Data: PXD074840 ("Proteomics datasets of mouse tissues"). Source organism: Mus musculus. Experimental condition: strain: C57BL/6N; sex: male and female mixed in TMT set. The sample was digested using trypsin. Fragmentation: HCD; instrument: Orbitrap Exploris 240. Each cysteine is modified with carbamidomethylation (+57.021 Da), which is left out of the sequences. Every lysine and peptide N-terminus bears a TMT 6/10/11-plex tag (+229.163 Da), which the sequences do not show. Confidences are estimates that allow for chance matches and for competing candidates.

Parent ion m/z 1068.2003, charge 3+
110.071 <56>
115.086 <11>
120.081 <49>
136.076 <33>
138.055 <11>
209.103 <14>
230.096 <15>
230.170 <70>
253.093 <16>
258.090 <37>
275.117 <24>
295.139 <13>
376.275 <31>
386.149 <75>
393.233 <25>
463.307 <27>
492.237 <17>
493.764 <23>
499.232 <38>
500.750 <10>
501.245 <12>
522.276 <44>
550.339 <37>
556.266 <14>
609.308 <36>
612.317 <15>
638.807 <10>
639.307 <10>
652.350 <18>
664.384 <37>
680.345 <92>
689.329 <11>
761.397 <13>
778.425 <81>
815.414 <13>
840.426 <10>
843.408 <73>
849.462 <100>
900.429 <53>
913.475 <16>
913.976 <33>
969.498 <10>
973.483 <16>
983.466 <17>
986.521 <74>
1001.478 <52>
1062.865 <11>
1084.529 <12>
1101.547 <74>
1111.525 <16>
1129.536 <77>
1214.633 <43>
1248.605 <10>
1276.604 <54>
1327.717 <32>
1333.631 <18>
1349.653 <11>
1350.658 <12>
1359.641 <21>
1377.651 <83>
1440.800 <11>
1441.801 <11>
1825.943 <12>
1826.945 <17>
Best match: YESAYGTQFTPCQLLLDHANNSSK (confidence 0.99)
Mass error: -0.5 ppm | Bond coverage: 21 of 23 | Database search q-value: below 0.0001 | Taxon: Mus musculus | Precursor neutral mass: 3201.579 Da
Interpreted peaks:
ion	m/z
imm. H	110.071
imm. F	120.081
imm. Y	136.076
HA internal	209.103
PC-CO internal	230.096
intact tag	230.170
DH internal	253.093
PC internal	258.090
y1	376.275
PCQ internal	386.149
b1	393.233
y2	463.307
y7++	493.764
PCQL internal	499.232
b2	522.276
y3	550.339
b3	609.308
PCQLL internal	612.317
a4	652.350
y4	664.384
b4	680.345
y5-NH3	761.397
y5	778.425
a5	815.414
b5	843.408
y6	849.462
b6	900.429
y14++	913.475
y14++ iso1	913.976
y7-NH3	969.498
a7	973.483
b7-H2O	983.466
y7	986.521
b7	1001.478
y8-NH3	1084.529
y8	1101.547
b8-H2O	1111.525
b8	1129.536
y9	1214.633
a9	1248.605
b9	1276.604
y10	1327.717
a10	1349.653
a10 iso1	1350.658
b10-H2O	1359.641
b10	1377.651
y11	1440.800
y11 iso1	1441.801
y14	1825.943
y14 iso1	1826.945